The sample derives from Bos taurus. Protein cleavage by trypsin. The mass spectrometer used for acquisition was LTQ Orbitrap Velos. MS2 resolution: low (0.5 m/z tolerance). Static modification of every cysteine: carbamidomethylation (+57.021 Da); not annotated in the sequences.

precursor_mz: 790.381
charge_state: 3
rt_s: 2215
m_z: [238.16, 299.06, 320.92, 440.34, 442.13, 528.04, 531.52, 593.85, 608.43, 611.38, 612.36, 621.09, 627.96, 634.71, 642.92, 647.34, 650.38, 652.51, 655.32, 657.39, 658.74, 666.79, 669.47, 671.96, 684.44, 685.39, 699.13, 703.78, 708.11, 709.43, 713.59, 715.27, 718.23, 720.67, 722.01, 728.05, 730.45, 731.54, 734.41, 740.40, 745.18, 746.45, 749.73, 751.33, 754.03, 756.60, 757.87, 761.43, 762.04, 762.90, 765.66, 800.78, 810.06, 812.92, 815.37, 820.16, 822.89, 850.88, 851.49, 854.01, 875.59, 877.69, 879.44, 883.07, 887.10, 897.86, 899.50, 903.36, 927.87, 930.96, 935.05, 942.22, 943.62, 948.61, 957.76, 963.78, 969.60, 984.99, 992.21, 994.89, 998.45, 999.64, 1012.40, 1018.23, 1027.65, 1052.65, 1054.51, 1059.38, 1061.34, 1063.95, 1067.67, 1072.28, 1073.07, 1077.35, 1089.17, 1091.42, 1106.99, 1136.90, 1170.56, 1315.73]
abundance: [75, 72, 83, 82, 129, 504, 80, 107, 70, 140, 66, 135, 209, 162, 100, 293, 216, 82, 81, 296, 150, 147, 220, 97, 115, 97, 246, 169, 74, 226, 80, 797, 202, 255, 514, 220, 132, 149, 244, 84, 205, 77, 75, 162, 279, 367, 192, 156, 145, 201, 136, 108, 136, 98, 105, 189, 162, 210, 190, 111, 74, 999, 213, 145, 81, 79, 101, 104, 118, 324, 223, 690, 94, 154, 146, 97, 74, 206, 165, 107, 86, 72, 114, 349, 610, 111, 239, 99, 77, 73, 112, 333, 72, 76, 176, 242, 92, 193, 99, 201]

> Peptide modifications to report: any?
No, none.

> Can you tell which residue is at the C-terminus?
The residue is arginine (R).

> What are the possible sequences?
TSQGLETQQRADPQCPQPATR
Certainty: almost certain

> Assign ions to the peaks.
- y6, 669.47
- y9 +PQC, 1054.51
- y9(2+), 528.04
- y11(2+) +AD, 621.09
- y12(2+) +R, 699.13
- y13(2+) +Q, 762.90
- y15(2+) +TQ, 877.69
- y16(2+) +E, 942.22
- y17(2+) +L, 998.45
- y19(2+) +QG, 1091.42
- y20(3+) +S, 756.60
- b12, 1315.73
- b15(2+) +PQC, 850.88
- b16(2+) +P, 899.50
- b17(2+) +Q, 963.78
- y18-18(2+), 1018.23
- b3-18, 299.06

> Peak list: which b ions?
b12, b15, b16 and b17.

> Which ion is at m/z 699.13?
m/z: 699.13 | Ion: y12(2+) | Description: the last 12 residues (RADPQCPQPATR), charge 2+

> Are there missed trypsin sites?
1 missed, following R10.

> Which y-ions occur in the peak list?
y6, y9, y11, y12, y13, y15, y16, y17, y19 and y20.